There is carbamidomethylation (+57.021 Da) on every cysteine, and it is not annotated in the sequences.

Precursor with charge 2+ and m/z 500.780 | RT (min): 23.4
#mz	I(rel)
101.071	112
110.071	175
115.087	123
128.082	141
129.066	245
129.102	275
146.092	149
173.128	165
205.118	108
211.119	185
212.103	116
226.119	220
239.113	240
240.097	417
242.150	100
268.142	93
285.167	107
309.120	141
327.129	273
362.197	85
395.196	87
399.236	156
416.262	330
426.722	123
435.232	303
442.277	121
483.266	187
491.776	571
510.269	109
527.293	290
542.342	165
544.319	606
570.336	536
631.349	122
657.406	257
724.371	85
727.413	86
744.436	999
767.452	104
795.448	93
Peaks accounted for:
m/z 416.262: y3+
m/z 544.319: y4+
m/z 657.406: y5+
m/z 744.436: y6+
m/z 435.232: b7++
m/z 242.150: y2-H2O+
m/z 399.236: y3-NH3+
m/z 527.293: y4-NH3+
m/z 727.413: y6-NH3+
m/z 239.113: b2-H2O+
m/z 240.097: b2-NH3+
m/z 327.129: b3-NH3+
m/z 724.371: b6-NH3+
m/z 362.197: b6-H2O++
m/z 426.722: b7-NH3++
m/z 101.071: a1+
m/z 491.776: p-H2O++
m/z 285.167: int QR
Best match: QQSLQRQL
Probability: 99%
Elemental formula: C41H73N15O14
Monoisotopic mass: 999.5461 Da
Explained intensity: 58%
Bonds covered: 5 of 7
Observed mass: 999.545 Da
Order not shown by the fragments: R6-Q7

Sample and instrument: Experimental condition: run type: standard. The experiment used HCD for fragmentation. No biological sample was used; the peptides were synthesised.